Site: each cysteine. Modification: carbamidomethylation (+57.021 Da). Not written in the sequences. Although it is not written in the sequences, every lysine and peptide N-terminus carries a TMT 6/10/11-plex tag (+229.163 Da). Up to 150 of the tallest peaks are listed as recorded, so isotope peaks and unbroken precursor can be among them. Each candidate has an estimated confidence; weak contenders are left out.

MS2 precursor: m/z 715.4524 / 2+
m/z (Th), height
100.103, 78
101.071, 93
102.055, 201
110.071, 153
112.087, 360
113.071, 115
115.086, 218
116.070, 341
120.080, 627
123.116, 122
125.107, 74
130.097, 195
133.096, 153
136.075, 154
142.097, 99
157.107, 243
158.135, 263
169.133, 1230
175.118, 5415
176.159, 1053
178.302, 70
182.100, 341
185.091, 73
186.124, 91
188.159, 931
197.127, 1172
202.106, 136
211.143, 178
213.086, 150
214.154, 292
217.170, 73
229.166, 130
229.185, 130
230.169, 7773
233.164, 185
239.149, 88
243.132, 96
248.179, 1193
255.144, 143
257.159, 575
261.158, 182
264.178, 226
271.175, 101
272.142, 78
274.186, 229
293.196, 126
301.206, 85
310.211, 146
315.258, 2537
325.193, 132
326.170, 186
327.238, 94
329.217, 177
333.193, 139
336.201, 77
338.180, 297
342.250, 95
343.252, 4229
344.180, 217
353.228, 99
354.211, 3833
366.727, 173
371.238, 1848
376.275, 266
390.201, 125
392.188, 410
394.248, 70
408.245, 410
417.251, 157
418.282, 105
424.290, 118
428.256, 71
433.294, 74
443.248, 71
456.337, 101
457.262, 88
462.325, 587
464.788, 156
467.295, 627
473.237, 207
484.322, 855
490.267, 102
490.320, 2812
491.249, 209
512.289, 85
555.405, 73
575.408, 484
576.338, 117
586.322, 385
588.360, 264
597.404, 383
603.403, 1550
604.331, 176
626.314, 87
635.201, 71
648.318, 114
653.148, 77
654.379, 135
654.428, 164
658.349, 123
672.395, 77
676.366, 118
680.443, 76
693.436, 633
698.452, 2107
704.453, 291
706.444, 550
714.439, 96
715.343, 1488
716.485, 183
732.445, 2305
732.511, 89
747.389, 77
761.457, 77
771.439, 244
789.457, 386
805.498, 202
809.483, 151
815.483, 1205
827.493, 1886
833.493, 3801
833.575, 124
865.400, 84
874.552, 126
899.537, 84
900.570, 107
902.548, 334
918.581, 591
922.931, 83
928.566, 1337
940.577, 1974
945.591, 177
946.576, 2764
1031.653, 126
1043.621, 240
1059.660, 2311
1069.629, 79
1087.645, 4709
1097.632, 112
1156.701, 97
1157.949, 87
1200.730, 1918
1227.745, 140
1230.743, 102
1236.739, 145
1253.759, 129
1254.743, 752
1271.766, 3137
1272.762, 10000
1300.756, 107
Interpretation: LFIETILPVR
Reliability: almost certain, 99%
Modifications: only the fixed ones
Calculated mass: 1428.8907 Da
Mass error: -0.3 ppm
Matched intensity: 66%
Bonds covered: 9 of 9
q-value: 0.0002
Source protein: VWFA domain-containing protein (NEMVEDRAFT_v1g207953, A7S7E3)
Residues: 2830-2839
Species: Nematostella vectensis
Measured neutral mass: 1428.890 Da
Labelled peaks: 102.055 Imm-E; 112.087 Imm-R-NH3; 120.080 Imm-F; 157.107 y1-H2O; 169.133 internal PV-CO; 175.118 y1; 197.127 internal PV; 211.143 internal LP; 230.169 whole tag; 233.164 internal FI-CO; 243.132 internal IE; 257.159 y2-NH3; 261.158 internal FI; 274.186 y2; 310.211 internal LPV; 315.258 a1; 326.170 internal IET-H2O; 343.252 b1; 344.180 internal IET; 353.228 y3-H2O; 354.211 y3-NH3; 371.238 y3; 390.201 internal FIE; 457.262 internal IETI; 462.325 a2; 467.295 y4-NH3; 484.322 y4; 490.320 b2; 491.249 internal FIET; 575.408 a3; 597.404 y5; 603.403 b3; 680.443 y6-H2O; 698.452 y6; 704.453 a4; 706.444 parent-H2O^2+; 732.445 b4; 805.498 a5; 809.483 y7-H2O; 815.483 b5-H2O; 827.493 y7; 833.493 b5; 918.581 a6; 928.566 b6-H2O; 940.577 y8; 946.576 b6; 1059.660 b7; 1069.629 y9-H2O; 1087.645 y9; 1156.701 b8

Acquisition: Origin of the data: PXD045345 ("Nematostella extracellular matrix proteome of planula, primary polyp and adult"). Origin (species): Nematostella vectensis. Experimental condition: material: decellularized mesoglea (extracellular matrix). Protein digestion was performed with trypsin. Acquisition was done on Q Exactive.